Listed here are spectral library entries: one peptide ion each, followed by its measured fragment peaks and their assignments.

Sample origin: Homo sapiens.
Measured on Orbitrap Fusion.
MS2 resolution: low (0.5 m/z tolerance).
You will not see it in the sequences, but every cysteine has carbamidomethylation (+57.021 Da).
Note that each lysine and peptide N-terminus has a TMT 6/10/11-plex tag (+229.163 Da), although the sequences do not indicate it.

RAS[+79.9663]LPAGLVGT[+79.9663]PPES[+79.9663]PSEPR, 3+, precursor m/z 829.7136
272.0 105 y2
453.3 73 b6^2
489.3 88 b8-H3PO4^2 or y9-H3PO4^2
524.4 70
538.2 431 b8^2 or y9^2
573.5 61
585.2 218 y5
587.7 250 b9^2
608.9 230
616.3 57 b10^2
617.8 55
639.4 79 b4-H3PO4
657.8 999
706.3 79 b12-H3PO4^2
708.6 71
731.7 84
736.5 70 b5-H3PO4
737.4 109 b4
741.7 81
743.7 84
752.3 75 y6
758.4 120
762.9 111
764.3 619
765.5 64
773.4 57
774.3 52
775.6 94
778.3 85 y15-H3PO4^2
780.7 131
782.6 53
784.8 74
785.8 116
786.9 104
801.7 59
803.1 134
805.2 208
806.4 83
807.3 63
808.6 260
809.9 85
811.3 65
812.2 84
813.4 108
817.7 95
820.7 120
853.6 51
876.0 189 y16^2
902.9 268 b15-H3PO4^2
934.9 53
957.7 57
960.5 71
977.4 143 y9-H3PO4
998.4 51
1012.5 53
1038.8 101
1059.4 74 b18-H3PO4^2
1075.3 415 y9
1076.3 103 y9 13C
1099.4 50 b18-H2O^2
1108.4 106 b18^2 or b19-H3PO4^2
1313.4 112 y11
1314.5 138 y12-H3PO4
1412.4 75 y12
Chance of being right: 99%

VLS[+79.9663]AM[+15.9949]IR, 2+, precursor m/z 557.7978
136.0 11
158.0 12
175.0 44 y1
230.1 35
271.1 11
288.1 13
291.6 11
301.2 31 a1
329.2 23 b1
376.1 13
442.2 23 b2
448.7 23
463.1 38
467.9 26
476.7 999
485.8 138
487.7 14
498.1 10
499.8 78
501.2 14
506.3 11
508.8 682 p-H3PO4^2
511.2 42 b3-H3PO4
517.8 150
525.4 131
531.2 31
582.2 21 b4-H3PO4
624.2 12
665.3 32
688.3 16 y6-H3PO4
710.2 19
729.3 22 b5-H3PO4
778.4 13
787.3 15
795.3 12
796.4 14
797.3 21
798.4 18
859.2 12
861.4 11
862.4 12
Chance of being right: 99%